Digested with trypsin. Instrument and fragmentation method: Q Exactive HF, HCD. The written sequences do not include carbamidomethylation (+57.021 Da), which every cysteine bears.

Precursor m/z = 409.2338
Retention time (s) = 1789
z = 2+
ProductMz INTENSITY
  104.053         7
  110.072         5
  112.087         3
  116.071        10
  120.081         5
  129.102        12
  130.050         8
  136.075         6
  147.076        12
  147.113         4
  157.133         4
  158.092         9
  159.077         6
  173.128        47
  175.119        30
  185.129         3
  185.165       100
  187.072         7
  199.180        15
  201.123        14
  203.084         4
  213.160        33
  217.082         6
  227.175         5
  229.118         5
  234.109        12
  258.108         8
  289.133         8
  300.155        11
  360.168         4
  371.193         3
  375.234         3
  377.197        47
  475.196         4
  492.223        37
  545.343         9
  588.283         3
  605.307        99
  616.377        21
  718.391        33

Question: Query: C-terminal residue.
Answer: R, that is, arginine.

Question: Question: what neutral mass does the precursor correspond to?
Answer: Neutral mass = 2 × (m/z − 1.00728) = 816.453 Da.

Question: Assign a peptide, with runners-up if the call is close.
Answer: {"VLLDAMR": "near certain, 99%"}

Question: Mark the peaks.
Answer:
immonium M 104.05
immonium R-NH3 112.09
y1-NH3+ 158.09
int(DA-CO) 159.08
y1+ 175.12
a2+ 185.17
int(DA) 187.07
int(LL-CO) 199.18
int(LD-CO) 201.12
int(AM) 203.08
b2+ 213.16
int(LL) 227.18
int(LD) 229.12
y2-NH3+ 289.13
int(LDA) 300.16
y3-NH3+ 360.17
y3+ 377.20
y4-NH3+ 475.20
y4+ 492.22
y5-NH3+ 588.28
y5+ 605.31
y6+ 718.39